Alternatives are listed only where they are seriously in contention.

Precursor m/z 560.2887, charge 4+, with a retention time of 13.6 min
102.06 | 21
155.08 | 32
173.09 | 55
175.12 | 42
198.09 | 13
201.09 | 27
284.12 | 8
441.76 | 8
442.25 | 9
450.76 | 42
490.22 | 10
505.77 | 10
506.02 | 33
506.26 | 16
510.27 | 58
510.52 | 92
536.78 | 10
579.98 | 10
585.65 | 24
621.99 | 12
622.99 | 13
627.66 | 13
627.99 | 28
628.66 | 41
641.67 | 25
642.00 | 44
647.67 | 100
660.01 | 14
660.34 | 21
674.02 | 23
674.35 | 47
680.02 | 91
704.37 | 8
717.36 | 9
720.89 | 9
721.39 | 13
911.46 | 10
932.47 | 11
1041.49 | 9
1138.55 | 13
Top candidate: AEPGEGTRPATVGDSSARPARR
Confidence: probable
Modified residues: none | Calculated mass: 2237.1261 Da | Intensity explained: 64% | Backbone bonds with an ion: 8 of 21 | Protein match: Death-inducer obliterator 1 (DIDO1, Q9BTC0) | Species: Homo sapiens | Observed mass: 2237.126 Da | Order not fixed by the main ion series: A1-E2, G6-R8, P9-V12, G13-D14, S15-R21
Fragment ions:
* 175.12 = y(1)
* 450.76 = y(8)++
* 536.78 = y(10)++
* 720.89 = y(14)++
* 585.65 = y(17)+++
* 628.66 = y(18)+++
* 647.67 = y(19)+++
* 680.02 = y(20)+++
* 510.27 = y(20)++++
* 201.09 = b(2)
* 441.76 = y(8)-H2O++
* 442.25 = y(8)-NH3++
* 173.09 = a(2)
* 155.08 = PG internal
* 284.12 = EPG internal
* 102.06 = Imm-E
* 510.52 = y(20)++++ isotope
* 721.39 = y(14)++ isotope

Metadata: The sample was obtained from Homo sapiens. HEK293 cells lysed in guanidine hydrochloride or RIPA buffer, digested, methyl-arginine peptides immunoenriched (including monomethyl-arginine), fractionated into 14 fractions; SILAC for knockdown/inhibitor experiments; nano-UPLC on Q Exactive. Conditions of this sample: strain: HEK293; material: cells; extract: total proteome; method: SILAC labelling; fraction: 04. The sample was digested using trypsin. Tandem mass spectra were obtained by HCD.